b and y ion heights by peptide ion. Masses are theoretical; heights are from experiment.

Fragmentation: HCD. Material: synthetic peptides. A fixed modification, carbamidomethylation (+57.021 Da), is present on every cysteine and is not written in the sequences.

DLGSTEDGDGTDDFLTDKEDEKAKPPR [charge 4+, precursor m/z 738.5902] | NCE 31
- 175.119 = 6 "y1"
- 229.118 = 100 "b2"
- 272.172 = 3 "y2"
- 284.682 = 2 "y5 2+"
- 286.140 = 54 "b3"
- 348.729 = 9 "y6 2+"
- 369.224 = 74 "y3"
- 373.172 = 19 "b4"
- 399.891 = 2 "y10 3+"
- 413.251 = 40 "y7 2+"
- 470.764 = 8 "y8 2+"
- 471.916 = 3 "y12 3+"
- 474.219 = 4 "b5"
- 497.319 = 14 "y4"
- 509.611 = 3 "y13 3+"
- 535.285 = 5 "y9 2+"
- 558.633 = 6 "y14 3+"
- 568.357 = 24 "y5"
- 596.976 = 5 "y15 3+"
- 599.333 = 23 "y10 2+"
- 603.262 = 2 "b6"
- 635.318 = 5 "y16 3+"
- 656.846 = 15 "y11 2+"
- 669.001 = 4 "y17 3+"
- 688.008 = 31 "y18 3+"
- 696.452 = 6 "y6"
- 707.370 = 46 "y12 2+"
- 718.289 = 4 "b7"
- 726.350 = 11 "y19 3+"
- 745.357 = 35 "y20 3+"
- 763.912 = 27 "y13 2+"
- 783.700 = 38 "y21 3+"
- 825.494 = 9 "y7"
- 826.714 = 13 "y22 3+"
- 837.446 = 27 "y14 2+"
- 860.396 = 19 "y23 3+"
- 889.407 = 8 "y24 3+"
- 894.960 = 21 "y15 2+"
- 908.414 = 22 "y25 3+"
- 940.521 = 5 "y8"
- 952.473 = 26 "y16 2+"
- 1002.997 = 11 "y17 2+"
- 1031.508 = 36 "y18 2+"
- 1069.564 = 4 "y9"
- 1089.021 = 9 "y19 2+"
- 1117.532 = 26 "y20 2+"
- 1175.046 = 27 "y21 2+"
- 1197.659 = 5 "y10"
- 1239.567 = 6 "y22 2+"
- 1312.686 = 3 "y11"
- 1413.733 = 3 "y12"

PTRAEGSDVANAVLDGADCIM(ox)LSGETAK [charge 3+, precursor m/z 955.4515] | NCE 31
- 147.113 = 11 "y1"
- 218.150 = 7 "y2"
- 319.198 = 8 "y3"
- 407.688 = 39 "b8 2+"
- 457.222 = 32 "b9 2+"
- 492.741 = 24 "b10 2+"
- 505.262 = 24 "y5"
- 549.762 = 100 "b11 2+"
- 555.289 = 6 "b5"
- 585.281 = 99 "b12 2+"
- 592.294 = 34 "y6"
- 612.310 = 21 "b6"
- 705.378 = 12 "y7"
- 814.369 = 51 "b8"
- 852.413 = 31 "y8"
- 913.437 = 30 "b9"
- 984.474 = 44 "b10"
- 1098.517 = 25 "b11"
- 1125.528 = 11 "y10"
- 1169.555 = 41 "b12"
- 1268.623 = 32 "b13"
- 1368.613 = 12 "y13"
- 1483.640 = 24 "y14"
- 1596.724 = 9 "y15"

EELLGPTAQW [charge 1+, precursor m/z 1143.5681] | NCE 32
- 259.092 = 45 "b2"
- 333.156 = 66 "y2"
- 372.177 = 70 "b3"
- 404.193 = 15 "y3"
- 602.293 = 100 "y5"
- 659.315 = 89 "y6"
- 772.399 = 14 "y7"
- 811.420 = 13 "b8"

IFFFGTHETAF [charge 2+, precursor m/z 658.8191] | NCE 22
- 166.086 = 43 "y1"
- 237.123 = 17 "y2"
- 261.160 = 69 "b2"
- 408.228 = 22 "b3"
- 528.743 = 18 "y9 2+"
- 540.761 = 8 "b9 2+"
- 555.297 = 2 "b4"
- 576.280 = 16 "b10 2+"
- 602.277 = 10 "y10 2+"
- 604.273 = 4 "y5"
- 705.320 = 3 "y6"
- 762.342 = 25 "y7"
- 850.425 = 2 "b7"
- 909.410 = 40 "y8"
- 979.467 = 3 "b8"
- 1056.479 = 100 "y9"
- 1080.515 = 19 "b9"
- 1151.552 = 29 "b10"
- 1203.547 = 14 "y10"

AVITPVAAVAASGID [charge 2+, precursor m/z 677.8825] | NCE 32
- 134.045 = 21 "y1"
- 171.113 = 100 "b2"
- 247.129 = 30 "y2"
- 284.197 = 50 "b3"
- 304.150 = 8 "y3"
- 385.245 = 57 "b4"
- 391.182 = 19 "y4"
- 632.325 = 14 "y7"
- 652.403 = 36 "b7"
- 723.440 = 52 "b8"
- 822.508 = 23 "b9"
- 893.545 = 20 "b10"
- 970.520 = 12 "y11"

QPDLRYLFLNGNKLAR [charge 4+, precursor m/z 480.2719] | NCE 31
- 175.119 = 57 "y1"
- 226.119 = 8 "b2"
- 244.171 = 6 "y4 2+"
- 246.156 = 36 "y2"
- 301.193 = 7 "y5 2+"
- 329.703 = 17 "y6 2+"
- 359.240 = 76 "y3"
- 386.725 = 55 "y7 2+"
- 443.267 = 67 "y8 2+"
- 487.335 = 27 "y4"
- 488.953 = 35 "y12 3+"
- 516.801 = 100 "y9 2+"
- 526.647 = 100 "y13 3+"
- 564.990 = 35 "y14 3+"
- 573.343 = 26 "y10 2+"
- 597.341 = 9 "y15 3+"
- 601.378 = 11 "y5"
- 654.875 = 6 "y11 2+"
- 658.399 = 29 "y6"
- 716.373 = 2 "b12 2+"
- 772.442 = 49 "y7"
- 885.526 = 8 "y8"
- 1032.595 = 2 "y9"

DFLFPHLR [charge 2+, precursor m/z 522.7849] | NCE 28
- 175.119 = 3 "y1"
- 261.661 = 11 "y4 2+"
- 263.103 = 52 "b2"
- 288.203 = 2 "y2"
- 335.195 = 10 "y5 2+"
- 376.187 = 37 "b3"
- 391.737 = 9 "y6 2+"
- 425.262 = 3 "y3"
- 465.271 = 4 "y7 2+"
- 522.315 = 100 "y4"
- 620.308 = 1 "b5"
- 669.383 = 42 "y5"
- 757.367 = 1 "b6"
- 782.467 = 21 "y6"
- 870.451 = 1 "b7"